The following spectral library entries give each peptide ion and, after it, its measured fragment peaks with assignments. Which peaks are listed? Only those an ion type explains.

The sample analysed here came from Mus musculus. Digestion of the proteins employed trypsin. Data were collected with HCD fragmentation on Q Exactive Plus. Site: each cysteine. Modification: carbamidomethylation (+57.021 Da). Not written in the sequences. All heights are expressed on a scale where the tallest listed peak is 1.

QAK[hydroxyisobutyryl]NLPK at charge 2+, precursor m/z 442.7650
129.103 : 0.38 <y1-H2O>, 130.087 : 0.17 <y1-NH3>, 147.113 : 0.34 <y1>
172.109 : 0.07 <a2>, 182.093 : 0.08 <b2-H2O>, 183.077 : 0.03 <b2-NH3>
226.156 : 0.19 <y2-H2O>, 244.166 : 1.00 <y2>, 286.177 : 0.07 <internal AK[hydroxyisobutyryl]>
329.183 : 0.11 <internal K[hydroxyisobutyryl]N>, 357.250 : 0.11 <y3>, 396.224 : 0.07 <b3-H2O>
397.209 : 0.13 <b3-NH3>, 400.220 : 0.07 <internal AK[hydroxyisobutyryl]N>, 433.760 : 0.13 <p-H2O++>
454.266 : 0.05 <y4-NH3>, 471.295 : 0.12 <y4>, 510.268 : 0.46 <b4-H2O>
623.354 : 0.22 <b5-H2O>, 685.427 : 0.07 <y5>, 756.465 : 0.04 <y6>
Conf.: 90%

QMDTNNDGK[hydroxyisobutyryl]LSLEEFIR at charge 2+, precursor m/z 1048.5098
120.081 : 0.58 <Imm-F>, 175.119 : 0.49 <y1>, 232.113 : 0.13 <a2>
242.096 : 0.21 <b2-H2O>, 357.122 : 0.16 <b3-H2O>, 387.188 : 0.14 <internal DGK[hydroxyisobutyryl]>
435.275 : 0.27 <y3>, 459.149 : 0.14 <b4-NH3>, 564.320 : 0.31 <y4>
693.356 : 0.23 <y5>, 801.276 : 0.13 <b7-H2O>, 806.437 : 0.19 <y6>
893.473 : 1.00 <y7>, 1006.557 : 0.94 <y8>, 1039.481 : 0.30 <p-H2O++>
1039.997 : 0.22 <p-NH3++>, 1220.681 : 0.16 <y9>, 1277.719 : 0.58 <y10>
1392.742 : 0.23 <y11>, 1506.751 : 0.16 <y12>
Conf.: 90%